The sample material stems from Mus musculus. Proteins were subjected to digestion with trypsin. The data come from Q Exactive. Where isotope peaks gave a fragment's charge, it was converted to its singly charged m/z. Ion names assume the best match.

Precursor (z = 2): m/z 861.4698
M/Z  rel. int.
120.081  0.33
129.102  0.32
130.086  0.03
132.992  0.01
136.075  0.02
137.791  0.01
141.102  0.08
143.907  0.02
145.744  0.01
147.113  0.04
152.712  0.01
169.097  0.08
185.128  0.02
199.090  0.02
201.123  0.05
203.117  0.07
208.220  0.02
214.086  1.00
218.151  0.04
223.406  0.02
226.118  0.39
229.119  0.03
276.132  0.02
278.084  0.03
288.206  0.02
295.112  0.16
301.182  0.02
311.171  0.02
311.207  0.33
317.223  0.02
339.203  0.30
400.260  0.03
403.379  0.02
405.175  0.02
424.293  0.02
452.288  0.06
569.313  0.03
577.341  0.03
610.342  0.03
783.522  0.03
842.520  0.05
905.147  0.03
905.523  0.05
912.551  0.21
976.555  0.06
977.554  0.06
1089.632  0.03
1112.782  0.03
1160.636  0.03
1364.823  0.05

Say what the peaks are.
[(147.113, "y1"), (218.151, "y2"), (317.223, "y3"), (577.341, "y5"), (905.523, "y9"), (976.555, "y10"), (1089.632, "y11"), (295.112, "b2"), (129.102, "y1-18"), (130.086, "y1-17"), (201.123, "y2-17"), (400.260, "y4-64"), (912.551, "y10-64"), (569.313, "b6-64"), (120.081, "imm(F)"), (977.554, "y10 13C")]

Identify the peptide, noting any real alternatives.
{"FM[Oxidation]PAGLIAGASLLM[Oxidation]VAK": "99%"}

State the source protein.
Transmembrane protein 14C (Tmem14c, Q9CQN6), residues 87 to 103.

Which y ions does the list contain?
y1, y2, y3, y5, y9, y10 and y11.